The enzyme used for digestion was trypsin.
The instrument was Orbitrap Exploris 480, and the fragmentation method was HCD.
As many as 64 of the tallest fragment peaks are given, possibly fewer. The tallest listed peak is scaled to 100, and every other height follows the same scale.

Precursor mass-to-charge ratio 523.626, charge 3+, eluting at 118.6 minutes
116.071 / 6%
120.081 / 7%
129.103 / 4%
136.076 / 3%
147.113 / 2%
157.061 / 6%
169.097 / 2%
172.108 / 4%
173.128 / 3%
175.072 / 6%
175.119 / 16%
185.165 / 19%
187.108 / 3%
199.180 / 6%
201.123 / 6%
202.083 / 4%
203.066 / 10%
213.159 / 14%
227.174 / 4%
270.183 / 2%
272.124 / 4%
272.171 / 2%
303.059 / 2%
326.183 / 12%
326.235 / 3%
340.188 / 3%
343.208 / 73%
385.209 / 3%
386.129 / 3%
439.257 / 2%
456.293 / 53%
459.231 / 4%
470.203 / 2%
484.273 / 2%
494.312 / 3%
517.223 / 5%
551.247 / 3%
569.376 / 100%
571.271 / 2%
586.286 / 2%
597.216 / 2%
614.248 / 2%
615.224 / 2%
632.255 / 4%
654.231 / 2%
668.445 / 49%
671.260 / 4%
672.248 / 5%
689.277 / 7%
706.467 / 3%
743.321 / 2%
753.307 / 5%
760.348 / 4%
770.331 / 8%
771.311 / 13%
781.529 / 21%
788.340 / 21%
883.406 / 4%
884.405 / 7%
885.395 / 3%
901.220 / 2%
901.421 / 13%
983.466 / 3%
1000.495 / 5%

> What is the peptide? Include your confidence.
SDSNLDGVLVLIPAR - 0.99

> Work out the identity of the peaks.
169.097: int PA; 172.108: y3++; 175.072: a2; 175.119: y1; 185.165: int VL-CO; 199.180: int LI-CO; 202.083: int SN; 203.066: b2; 213.159: int VL; 227.174: int LI; 270.183: int GVL; 272.124: int DGV; 326.183: y3-NH3; 343.208: y3; 385.209: int LDGV; 386.129: b4-H2O; 456.293: y4; 517.223: b5; 569.376: y5; 615.224: b6-NH3; 632.255: b6; 668.445: y6; 671.260: b7-H2O; 672.248: b7-NH3; 689.277: b7; 760.348: a8; 770.331: b8-H2O; 771.311: b8-NH3; 781.529: y7; 788.340: b8; 884.405: b9-NH3; 901.421: b9; 983.466: b10-NH3; 1000.495: b10